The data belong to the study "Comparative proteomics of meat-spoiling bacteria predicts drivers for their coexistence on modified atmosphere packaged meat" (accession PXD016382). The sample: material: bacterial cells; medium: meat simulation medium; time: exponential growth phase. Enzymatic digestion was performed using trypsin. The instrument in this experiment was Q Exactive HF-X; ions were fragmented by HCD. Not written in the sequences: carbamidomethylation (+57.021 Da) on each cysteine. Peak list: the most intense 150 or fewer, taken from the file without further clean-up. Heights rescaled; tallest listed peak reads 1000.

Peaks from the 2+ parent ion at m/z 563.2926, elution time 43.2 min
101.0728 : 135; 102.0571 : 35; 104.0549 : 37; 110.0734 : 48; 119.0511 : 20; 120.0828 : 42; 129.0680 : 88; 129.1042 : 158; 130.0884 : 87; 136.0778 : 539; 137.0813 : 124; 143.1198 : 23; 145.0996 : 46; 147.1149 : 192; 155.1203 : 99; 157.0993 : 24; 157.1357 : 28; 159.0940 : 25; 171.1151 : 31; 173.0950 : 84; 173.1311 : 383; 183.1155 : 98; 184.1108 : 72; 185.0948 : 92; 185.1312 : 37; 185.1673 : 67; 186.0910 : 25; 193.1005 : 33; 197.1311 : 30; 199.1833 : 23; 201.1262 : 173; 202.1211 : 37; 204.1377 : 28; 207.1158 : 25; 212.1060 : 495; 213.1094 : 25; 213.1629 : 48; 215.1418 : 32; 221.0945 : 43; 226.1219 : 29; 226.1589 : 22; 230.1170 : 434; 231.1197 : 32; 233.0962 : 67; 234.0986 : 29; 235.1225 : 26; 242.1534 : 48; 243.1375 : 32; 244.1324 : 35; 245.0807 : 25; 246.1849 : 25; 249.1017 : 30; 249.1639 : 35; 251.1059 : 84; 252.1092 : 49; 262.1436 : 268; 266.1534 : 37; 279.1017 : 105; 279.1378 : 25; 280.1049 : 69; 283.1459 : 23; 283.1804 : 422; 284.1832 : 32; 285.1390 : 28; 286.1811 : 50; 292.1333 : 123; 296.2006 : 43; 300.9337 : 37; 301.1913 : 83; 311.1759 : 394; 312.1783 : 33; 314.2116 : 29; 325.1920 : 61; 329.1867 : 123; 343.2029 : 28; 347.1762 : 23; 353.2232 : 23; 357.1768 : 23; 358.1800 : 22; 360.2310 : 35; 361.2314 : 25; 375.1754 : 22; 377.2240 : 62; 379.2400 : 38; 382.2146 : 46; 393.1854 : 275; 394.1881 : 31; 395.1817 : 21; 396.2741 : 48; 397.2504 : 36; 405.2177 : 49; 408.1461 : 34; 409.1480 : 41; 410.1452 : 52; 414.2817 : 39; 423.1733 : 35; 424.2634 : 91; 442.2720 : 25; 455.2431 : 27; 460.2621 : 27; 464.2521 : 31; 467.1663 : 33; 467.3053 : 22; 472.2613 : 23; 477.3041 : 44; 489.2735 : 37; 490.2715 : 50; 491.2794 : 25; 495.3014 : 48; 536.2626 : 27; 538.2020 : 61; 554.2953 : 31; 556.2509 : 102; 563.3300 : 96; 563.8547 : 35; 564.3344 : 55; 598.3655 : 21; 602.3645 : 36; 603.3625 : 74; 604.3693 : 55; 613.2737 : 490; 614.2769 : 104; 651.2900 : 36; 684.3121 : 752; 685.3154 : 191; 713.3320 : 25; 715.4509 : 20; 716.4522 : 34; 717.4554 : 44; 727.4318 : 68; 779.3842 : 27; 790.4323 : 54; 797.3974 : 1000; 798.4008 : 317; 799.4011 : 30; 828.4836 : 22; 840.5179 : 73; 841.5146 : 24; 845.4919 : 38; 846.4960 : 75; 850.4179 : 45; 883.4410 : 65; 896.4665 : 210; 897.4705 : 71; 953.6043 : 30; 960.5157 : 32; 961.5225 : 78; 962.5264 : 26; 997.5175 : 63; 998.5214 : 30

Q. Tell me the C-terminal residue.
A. It is lysine (K).

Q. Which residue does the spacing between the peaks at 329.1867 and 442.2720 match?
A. Between the peaks lies a gap of 113.0853, matching leucine or isoleucine (L/I), for which the residue mass is 113.0841.

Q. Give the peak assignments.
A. {"147.1149": "y1", "262.1436": "y2", "393.1854": "y3", "556.2509": "y4", "613.2737": "y5", "684.3121": "y6", "797.3974": "y7", "896.4665": "y8", "997.5175": "y9", "129.0680": "b2", "230.1170": "b3", "329.1867": "b4", "442.2720": "b5", "129.1042": "y1-H2O", "130.0884": "y1-NH3", "244.1324": "y2-H2O", "375.1754": "y3-H2O", "779.3842": "y7-H2O", "212.1060": "b3-H2O", "311.1759": "b4-H2O", "424.2634": "b5-H2O", "495.3014": "b6-H2O", "101.0728": "a2", "202.1211": "a3", "301.1913": "a4", "145.0996": "int(AT-CO)", "157.1357": "int(LA-CO)", "173.0950": "int(AT)", "173.1311": "int(TV-CO)", "183.1155": "int(TV-H2O)", "185.1312": "int(LA)", "185.1673": "int(VL-CO)", "193.1005": "int(GY-CO)", "201.1262": "int(TV)", "213.1629": "int(VL)", "221.0945": "int(GY)", "242.1534": "int(LAG)", "292.1333": "int(AGY)", "296.2006": "int(TVL-H2O)", "314.2116": "int(TVL)", "405.2177": "int(LAGY)", "410.1452": "int(YMD)", "423.1733": "int(AGYM)", "467.1663": "int(GYMD)", "104.0549": "M immonium", "136.0778": "Y immonium", "137.0813": "Y immonium iso1", "213.1094": "b3-H2O iso1", "231.1197": "b3 iso1", "312.1783": "b4-H2O iso1", "394.1881": "y3 iso1", "614.2769": "y5 iso1", "685.3154": "y6 iso1", "798.4008": "y7 iso1", "799.4011": "y7 iso2", "897.4705": "y8 iso1", "998.5214": "y9 iso1"}

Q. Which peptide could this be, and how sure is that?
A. GATVLAGYMDK
Posterior probability: 99%

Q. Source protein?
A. Penicillin-binding protein 2 (MX635_06610, A0AAW8RAS6, Carnobacterium divergens), residues 389 to 399; number of other genes with the same peptide: 1.

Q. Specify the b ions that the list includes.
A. b2, b3, b4 and b5.

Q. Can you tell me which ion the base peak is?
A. The ion y7 accounts for m/z 797.3974: the last 7 residues (LAGYMDK), charge 1+.

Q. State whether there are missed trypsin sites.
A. Zero.